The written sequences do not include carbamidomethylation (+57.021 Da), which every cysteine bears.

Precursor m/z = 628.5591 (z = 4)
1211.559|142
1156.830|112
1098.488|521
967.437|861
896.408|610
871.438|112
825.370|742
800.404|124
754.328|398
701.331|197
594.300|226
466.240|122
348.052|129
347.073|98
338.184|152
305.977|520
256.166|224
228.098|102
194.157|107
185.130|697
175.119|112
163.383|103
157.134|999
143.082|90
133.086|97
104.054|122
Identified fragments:
ion	m/z
y1 +R	175.119
y2 +Y	338.184
y3 +Q	466.240
y4 +Q	594.300
y5 +C	754.328
y6 +A	825.370
y7 +A	896.408
y8 +A	967.437
y9 +M	1098.488
y10 +L	1211.559
b2 +AI	185.130
b3 +A	256.166
b8	701.331
b9 +V	800.404
b10 +A	871.438
a2	157.134
internal-AA	143.082
imm. M	104.054
Best candidate: AIAMGADAVAIASSALMAAACQQYR
Assignment confidence: 0.99
Modifications: only the fixed ones
Elemental formula: C105H175N31O34S3
Theoretical neutral mass: 2510.2080 Da
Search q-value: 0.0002
Protein: Oxidative stress glutamate synthase (CD630_08280, Q18A21)
Residues: 378-402
Neutral mass: 2510.207 Da
Residues the ladder does not order: A1-I2, M4-A8, I11-A15

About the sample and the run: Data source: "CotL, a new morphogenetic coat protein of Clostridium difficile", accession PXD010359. Sample organism: Clostridioides difficile 630. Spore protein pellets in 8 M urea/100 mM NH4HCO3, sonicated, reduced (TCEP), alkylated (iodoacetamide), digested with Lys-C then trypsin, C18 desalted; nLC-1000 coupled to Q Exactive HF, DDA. Conditions of this sample: strain: 630; material: spores; extract: total spore proteins, urea 8 M. Digest: trypsin. Acquisition: HCD on Q Exactive HF.